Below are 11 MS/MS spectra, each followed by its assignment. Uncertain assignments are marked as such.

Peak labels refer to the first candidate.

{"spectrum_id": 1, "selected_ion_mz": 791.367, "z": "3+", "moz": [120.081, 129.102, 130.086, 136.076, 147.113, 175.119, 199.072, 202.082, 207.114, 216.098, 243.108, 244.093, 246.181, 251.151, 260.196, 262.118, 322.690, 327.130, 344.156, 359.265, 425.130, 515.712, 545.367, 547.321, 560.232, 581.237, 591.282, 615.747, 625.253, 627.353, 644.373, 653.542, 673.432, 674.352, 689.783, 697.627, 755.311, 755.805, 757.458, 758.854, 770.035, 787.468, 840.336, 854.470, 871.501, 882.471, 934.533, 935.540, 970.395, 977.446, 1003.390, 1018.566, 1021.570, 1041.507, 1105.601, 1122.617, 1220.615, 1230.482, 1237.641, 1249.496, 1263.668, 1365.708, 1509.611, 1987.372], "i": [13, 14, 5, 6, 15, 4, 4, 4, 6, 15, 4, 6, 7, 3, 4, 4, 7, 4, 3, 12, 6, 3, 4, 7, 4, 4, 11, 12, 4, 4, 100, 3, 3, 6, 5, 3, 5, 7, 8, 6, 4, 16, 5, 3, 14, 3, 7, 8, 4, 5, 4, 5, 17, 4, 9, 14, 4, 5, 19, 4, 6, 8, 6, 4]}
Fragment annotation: none
ID: unassigned

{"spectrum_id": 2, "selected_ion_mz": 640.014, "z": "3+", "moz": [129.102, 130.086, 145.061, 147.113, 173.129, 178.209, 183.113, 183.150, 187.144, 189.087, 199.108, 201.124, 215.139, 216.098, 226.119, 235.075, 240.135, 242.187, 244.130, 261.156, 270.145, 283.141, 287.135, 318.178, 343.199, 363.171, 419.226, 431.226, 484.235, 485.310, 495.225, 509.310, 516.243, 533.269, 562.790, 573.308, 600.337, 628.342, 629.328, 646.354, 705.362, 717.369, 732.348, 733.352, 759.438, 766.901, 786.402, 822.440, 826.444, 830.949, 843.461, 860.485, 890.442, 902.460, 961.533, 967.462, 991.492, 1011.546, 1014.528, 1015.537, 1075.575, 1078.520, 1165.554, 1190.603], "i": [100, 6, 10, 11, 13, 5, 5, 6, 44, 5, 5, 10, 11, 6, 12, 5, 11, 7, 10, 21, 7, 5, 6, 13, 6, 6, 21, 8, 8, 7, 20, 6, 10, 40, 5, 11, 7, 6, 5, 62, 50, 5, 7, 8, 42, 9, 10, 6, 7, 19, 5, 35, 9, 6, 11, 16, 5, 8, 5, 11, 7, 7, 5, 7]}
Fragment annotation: 129.102 is y1-H2O | 130.086 is y1-NH3 | 147.113 is y1 | 187.144 is internal TI-CO | 215.139 is internal TI | 216.098 is internal NT | 242.187 is internal IK | 244.130 is y2-NH3 | 261.156 is y2 | 318.178 is y3 | 343.199 is internal KVD | 419.226 is y4 | 516.243 is y5-NH3 | 533.269 is y5 | 628.342 is y6-H2O | 629.328 is y6-NH3 | 646.354 is y6 | 717.369 is y13^2 | 759.438 is y7 | 766.901 is y14^2 | 822.440 is y15-NH3^2 | 830.949 is y15^2 | 843.461 is y8-NH3 | 860.485 is y8 | 961.533 is y9 | 1075.575 is y10 | 1190.603 is y11
ID: [Acetyl]-TIKVDKDNTTIINTGNK picked at isotope +1
Confidence: 99%

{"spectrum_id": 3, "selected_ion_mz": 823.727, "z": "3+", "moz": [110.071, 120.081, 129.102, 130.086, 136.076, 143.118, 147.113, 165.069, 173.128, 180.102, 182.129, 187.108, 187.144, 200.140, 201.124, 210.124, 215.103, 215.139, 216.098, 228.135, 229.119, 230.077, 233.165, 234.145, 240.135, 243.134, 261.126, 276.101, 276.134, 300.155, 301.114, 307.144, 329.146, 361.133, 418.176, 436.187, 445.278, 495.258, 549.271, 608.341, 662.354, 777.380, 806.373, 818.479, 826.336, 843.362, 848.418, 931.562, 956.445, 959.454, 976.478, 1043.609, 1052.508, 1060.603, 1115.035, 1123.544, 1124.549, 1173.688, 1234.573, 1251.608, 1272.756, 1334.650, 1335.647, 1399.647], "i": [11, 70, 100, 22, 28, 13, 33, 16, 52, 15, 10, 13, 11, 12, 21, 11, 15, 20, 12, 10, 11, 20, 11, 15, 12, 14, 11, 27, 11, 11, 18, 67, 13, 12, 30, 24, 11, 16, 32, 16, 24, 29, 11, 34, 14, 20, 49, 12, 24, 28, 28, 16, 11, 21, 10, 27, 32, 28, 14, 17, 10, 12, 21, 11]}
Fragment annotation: none
ID: unidentified

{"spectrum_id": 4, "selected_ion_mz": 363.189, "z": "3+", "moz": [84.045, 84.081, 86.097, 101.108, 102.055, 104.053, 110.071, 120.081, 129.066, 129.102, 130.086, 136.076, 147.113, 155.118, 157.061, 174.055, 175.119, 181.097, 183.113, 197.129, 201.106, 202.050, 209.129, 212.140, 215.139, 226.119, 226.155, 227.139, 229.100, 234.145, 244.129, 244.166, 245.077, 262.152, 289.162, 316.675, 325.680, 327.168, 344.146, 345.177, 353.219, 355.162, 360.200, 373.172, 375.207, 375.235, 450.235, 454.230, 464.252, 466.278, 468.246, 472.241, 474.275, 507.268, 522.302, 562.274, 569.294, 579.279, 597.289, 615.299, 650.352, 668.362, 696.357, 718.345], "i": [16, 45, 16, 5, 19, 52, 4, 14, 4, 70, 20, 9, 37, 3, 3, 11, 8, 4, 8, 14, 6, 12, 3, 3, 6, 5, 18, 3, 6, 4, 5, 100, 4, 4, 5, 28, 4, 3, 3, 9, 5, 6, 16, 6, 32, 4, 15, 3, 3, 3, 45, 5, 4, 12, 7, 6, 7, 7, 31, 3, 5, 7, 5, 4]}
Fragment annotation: 84.045 is a1 | 84.081 is imm K-NH3 | 86.097 is imm L/I | 101.108 is imm K | 102.055 is imm E | 104.053 is imm M | 129.102 is y1-H2O | 130.086 is y1-NH3 | 147.113 is y1 | 197.129 is a2 | 226.155 is y2-H2O | 227.139 is y2-NH3 | 244.129 is internal KD | 244.166 is y2 | 245.077 is internal DE | 344.146 is internal DEV | 353.219 is b3 | 355.162 is internal KDE-H2O | 373.172 is internal KDE | 450.235 is b4-H2O | 468.246 is b4 | 472.241 is internal KDEV | 569.294 is a5 | 579.279 is b5-H2O | 597.289 is b5 | 668.362 is a6 | 696.357 is b6
ID: [Glu->pyro-Glu]-EIKDEVM[Oxidation]PK picked at isotope +1
Confidence: 99%

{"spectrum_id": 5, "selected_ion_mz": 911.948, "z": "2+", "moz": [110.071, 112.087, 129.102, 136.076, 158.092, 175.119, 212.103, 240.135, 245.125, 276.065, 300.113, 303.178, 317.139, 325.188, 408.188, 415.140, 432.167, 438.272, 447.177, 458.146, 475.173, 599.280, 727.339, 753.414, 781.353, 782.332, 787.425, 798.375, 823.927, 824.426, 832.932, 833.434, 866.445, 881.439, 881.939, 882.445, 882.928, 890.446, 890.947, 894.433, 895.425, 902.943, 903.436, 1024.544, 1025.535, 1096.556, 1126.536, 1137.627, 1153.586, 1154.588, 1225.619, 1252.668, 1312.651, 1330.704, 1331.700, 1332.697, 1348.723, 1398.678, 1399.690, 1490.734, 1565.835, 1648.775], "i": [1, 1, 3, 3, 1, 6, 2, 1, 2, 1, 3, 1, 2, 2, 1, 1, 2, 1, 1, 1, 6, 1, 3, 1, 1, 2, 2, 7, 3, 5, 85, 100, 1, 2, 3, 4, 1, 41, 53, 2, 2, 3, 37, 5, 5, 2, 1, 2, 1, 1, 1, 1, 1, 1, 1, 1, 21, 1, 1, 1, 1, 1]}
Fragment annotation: 112.087 is imm R-NH3 | 136.076 is imm Y | 158.092 is y1-NH3 | 175.119 is y1 | 245.125 is y2-NH3 | 317.139 is internal C[Carbamidomethyl]R | 408.188 is y3-NH3 | 599.280 is y5 | 727.339 is y7 | 753.414 is y14^2 | 781.353 is b14^2 | 782.332 is b6-NH3 | 798.375 is y8 | 824.426 is y15-H2O^2 | 833.434 is y15^2 | 894.433 is b7-H2O | 895.425 is b7-NH3 | 902.943 is precursor-H2O^2 | 903.436 is precursor-NH3^2 | 1024.544 is y10 | 1025.535 is b8 | 1096.556 is b9 | 1137.627 is y11 | 1153.586 is b10 | 1154.588 is b10+i | 1252.668 is y12 | 1331.700 is y13-H2O | 1332.697 is y13-NH3 | 1398.678 is b13 | 1399.690 is b13+i | 1648.775 is b15
ID: [Acetyl]-DC[Carbamidomethyl]RPN[Deamidated]LIIAGASSYSR
Confidence: 75%
Alternative assignments: [Acetyl]-DC[Carbamidomethyl]RPNLIIAGASSYSR picked at isotope +1, probability 15%

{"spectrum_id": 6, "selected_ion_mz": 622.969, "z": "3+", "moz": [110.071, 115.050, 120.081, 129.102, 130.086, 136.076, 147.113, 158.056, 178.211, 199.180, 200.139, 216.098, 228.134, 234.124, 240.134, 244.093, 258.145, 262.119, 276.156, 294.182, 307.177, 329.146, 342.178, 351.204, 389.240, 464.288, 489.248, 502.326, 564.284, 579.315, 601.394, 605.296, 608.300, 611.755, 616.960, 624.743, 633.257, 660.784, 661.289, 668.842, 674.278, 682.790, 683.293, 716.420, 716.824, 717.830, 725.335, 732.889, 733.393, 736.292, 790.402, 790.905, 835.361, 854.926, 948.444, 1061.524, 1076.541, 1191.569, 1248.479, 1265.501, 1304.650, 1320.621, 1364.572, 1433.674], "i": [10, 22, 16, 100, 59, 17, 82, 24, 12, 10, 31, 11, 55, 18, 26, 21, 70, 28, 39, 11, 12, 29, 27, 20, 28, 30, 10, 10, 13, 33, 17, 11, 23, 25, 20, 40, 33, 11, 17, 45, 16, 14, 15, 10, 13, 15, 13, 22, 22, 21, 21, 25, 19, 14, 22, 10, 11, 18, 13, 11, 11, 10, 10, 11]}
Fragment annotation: 129.102 is y1-H2O | 130.086 is y1-NH3 | 136.076 is imm Y | 147.113 is y1 | 258.145 is y2-H2O | 276.156 is y2 | 389.240 is y3 | 502.326 is y4 | 601.394 is y5 | 616.960 is precursor-NH3^3 | 624.743 is b10-NH3^2 | 633.257 is b10^2 | 668.842 is y11^2 | 674.278 is b11-NH3^2 | 682.790 is b11^2 | 683.293 is b11^2+i | 716.420 is y6 | 732.889 is y12^2 | 733.393 is y12^2+i | 790.402 is y13^2 | 790.905 is y13^2+i | 854.926 is y14^2 | 1248.479 is b10-NH3 | 1265.501 is b10 | 1364.572 is b11
ID: [Acetyl]-N[Deamidated]EDKGDRYEDVLLEK picked at isotope +1
Confidence: 98%

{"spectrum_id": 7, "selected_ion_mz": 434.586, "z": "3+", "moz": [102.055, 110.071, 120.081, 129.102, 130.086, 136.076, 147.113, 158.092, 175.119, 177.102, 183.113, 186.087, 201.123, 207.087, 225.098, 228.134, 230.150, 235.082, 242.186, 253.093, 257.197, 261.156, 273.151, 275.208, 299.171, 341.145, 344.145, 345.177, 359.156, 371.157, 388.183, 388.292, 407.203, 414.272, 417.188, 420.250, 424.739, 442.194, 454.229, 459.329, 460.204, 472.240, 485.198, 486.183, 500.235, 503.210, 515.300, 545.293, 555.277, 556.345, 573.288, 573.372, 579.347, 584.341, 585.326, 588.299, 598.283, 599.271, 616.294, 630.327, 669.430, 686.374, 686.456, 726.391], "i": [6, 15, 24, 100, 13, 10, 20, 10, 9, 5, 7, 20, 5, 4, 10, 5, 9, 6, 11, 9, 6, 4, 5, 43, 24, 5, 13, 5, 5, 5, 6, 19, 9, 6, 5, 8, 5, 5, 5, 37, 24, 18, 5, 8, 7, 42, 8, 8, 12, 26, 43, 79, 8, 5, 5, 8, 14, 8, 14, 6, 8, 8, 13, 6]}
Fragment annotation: 129.102 is y1-H2O | 130.086 is y1-NH3 | 147.113 is y1 | 257.197 is y2-H2O | 275.208 is y2 | 299.171 is internal LNA | 344.145 is internal DDL | 359.156 is internal KDD | 388.292 is y3 | 459.329 is y4 | 472.240 is internal KDDL | 515.300 is y9^2 | 556.345 is y5-NH3 | 573.372 is y5 | 579.347 is y10^2 | 669.430 is y6-NH3 | 686.456 is y6
ID: [Acetyl]-TKDDLLNAIKK picked at isotope +1
Confidence: 99%

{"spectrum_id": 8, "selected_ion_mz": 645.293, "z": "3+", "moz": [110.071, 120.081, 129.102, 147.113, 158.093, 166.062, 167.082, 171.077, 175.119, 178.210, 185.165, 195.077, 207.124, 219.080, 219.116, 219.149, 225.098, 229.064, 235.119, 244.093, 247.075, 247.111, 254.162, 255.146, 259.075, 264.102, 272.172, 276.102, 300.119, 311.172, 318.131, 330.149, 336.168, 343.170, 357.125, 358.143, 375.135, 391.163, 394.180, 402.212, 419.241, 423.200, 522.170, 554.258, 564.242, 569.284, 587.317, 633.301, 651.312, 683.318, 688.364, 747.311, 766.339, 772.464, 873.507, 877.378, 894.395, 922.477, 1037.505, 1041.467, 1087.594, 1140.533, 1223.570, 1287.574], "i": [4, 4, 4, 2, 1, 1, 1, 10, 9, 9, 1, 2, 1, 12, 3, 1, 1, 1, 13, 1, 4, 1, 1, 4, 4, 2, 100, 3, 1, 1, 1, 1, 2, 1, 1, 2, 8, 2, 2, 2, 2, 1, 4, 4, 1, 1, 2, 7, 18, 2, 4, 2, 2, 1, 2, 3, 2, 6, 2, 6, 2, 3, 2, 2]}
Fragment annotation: 110.071 is imm H | 120.081 is imm F | 158.093 is y1-NH3 | 175.119 is y1 | 207.124 is internal PH-CO | 219.080 is a2 | 219.116 is internal M[Oxidation]V-CO | 229.064 is b2-H2O | 235.119 is internal PH | 244.093 is internal QD | 247.075 is b2 | 247.111 is internal M[Oxidation]V | 254.162 is y2-H2O | 255.146 is y2-NH3 | 272.172 is y2 | 276.102 is internal QM[Oxidation] | 336.168 is internal PHT | 357.125 is b3-H2O | 375.135 is b3 | 391.163 is internal FQD | 394.180 is internal M[Oxidation]VF | 423.200 is internal PHTS | 522.170 is b4 | 587.317 is y5 | 651.312 is internal PHTSLD | 688.364 is y6 | 922.477 is y8 | 1037.505 is y9
ID: DMQM[Oxidation]VFQDPHTSLDPR picked at isotope +1
Confidence: 99%

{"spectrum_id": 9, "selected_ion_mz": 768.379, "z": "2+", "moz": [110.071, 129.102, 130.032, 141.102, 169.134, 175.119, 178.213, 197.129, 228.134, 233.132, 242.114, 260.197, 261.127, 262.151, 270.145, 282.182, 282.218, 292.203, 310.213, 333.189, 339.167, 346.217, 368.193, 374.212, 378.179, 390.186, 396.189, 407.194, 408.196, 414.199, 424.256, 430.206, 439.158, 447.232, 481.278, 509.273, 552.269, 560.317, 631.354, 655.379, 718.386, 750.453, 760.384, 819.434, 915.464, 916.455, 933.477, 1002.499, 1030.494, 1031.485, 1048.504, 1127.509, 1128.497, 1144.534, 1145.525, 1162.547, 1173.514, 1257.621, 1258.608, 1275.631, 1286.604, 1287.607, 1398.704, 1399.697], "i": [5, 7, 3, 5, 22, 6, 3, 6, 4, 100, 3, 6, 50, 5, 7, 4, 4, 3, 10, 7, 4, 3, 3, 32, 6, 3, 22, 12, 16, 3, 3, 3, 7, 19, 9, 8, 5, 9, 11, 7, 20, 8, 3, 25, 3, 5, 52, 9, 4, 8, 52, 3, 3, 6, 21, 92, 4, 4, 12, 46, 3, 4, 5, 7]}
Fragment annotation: none
ID: no confident match

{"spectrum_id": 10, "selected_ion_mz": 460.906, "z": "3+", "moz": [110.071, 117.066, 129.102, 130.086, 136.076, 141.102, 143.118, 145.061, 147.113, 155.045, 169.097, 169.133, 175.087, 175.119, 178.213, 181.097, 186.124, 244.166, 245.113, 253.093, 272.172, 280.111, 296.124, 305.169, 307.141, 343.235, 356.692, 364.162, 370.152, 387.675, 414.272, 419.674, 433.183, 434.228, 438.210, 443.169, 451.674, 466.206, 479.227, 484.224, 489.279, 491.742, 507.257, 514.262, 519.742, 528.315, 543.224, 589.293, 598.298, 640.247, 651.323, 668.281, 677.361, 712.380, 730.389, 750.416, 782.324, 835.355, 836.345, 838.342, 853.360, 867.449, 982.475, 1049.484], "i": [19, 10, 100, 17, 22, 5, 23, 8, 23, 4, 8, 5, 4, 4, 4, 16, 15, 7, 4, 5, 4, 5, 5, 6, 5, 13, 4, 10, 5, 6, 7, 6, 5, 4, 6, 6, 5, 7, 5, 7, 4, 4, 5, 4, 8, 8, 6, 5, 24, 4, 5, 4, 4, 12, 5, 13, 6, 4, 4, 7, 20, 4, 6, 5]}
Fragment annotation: 110.071 is imm H | 129.102 is y1-H2O | 130.086 is y1-NH3 | 147.113 is y1 | 169.097 is b2-NH3 | 186.124 is b2 | 343.235 is y3 | 414.272 is y4 | 434.228 is y7^2 | 484.224 is b9^2 | 491.742 is y8^2 | 514.262 is b6 | 519.742 is b10^2 | 528.315 is y5 | 589.293 is y11-H2O^2 | 598.298 is y11^2 | 651.323 is b7 | 730.389 is y6 | 867.449 is y7 | 982.475 is y8
ID: GKGGVDHW[Oxidation]NAPVK
Confidence: 99%

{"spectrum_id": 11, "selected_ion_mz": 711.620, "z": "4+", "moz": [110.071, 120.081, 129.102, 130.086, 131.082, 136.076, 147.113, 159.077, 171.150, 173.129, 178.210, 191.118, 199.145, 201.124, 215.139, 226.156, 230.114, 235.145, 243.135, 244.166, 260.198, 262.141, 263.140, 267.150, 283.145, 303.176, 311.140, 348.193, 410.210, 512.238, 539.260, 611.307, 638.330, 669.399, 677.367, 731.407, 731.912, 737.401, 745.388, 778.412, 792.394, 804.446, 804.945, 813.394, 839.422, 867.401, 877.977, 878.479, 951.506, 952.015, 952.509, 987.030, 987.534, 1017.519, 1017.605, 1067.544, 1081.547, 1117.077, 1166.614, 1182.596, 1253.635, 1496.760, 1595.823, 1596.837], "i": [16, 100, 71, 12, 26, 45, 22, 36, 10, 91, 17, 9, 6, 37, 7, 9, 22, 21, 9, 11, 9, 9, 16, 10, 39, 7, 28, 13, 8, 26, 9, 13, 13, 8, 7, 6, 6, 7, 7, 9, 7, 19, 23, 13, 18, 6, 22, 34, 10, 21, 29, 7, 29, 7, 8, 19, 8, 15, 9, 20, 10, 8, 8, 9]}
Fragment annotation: 110.071 is imm H | 120.081 is imm F | 129.102 is y1-H2O | 130.086 is y1-NH3 | 136.076 is imm Y | 147.113 is y1 | 171.150 is internal VV-CO | 173.129 is a2 | 199.145 is internal VV | 201.124 is b2 | 215.139 is internal EL-CO | 235.145 is internal YV-CO | 243.135 is internal EL | 262.141 is y2 | 263.140 is internal YV | 283.145 is internal FY-CO | 311.140 is internal FY | 348.193 is b3 | 410.210 is internal FYV | 512.238 is y4 | 611.307 is y5 | 839.422 is y7 | 952.509 is y8 | 1067.544 is y19^2 | 1081.547 is y9 | 1117.077 is y20^2 | 1166.614 is y21^2 | 1182.596 is y10 | 1253.635 is y11 | 1496.760 is y13 | 1595.823 is y14 | 1596.837 is y14+i
ID: SLFYVVTNSHVVDKATELEVVSYDK picked at isotope +1
Confidence: 85%

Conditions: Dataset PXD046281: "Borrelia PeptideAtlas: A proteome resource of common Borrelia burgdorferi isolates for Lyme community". Sample: Borreliella burgdorferi.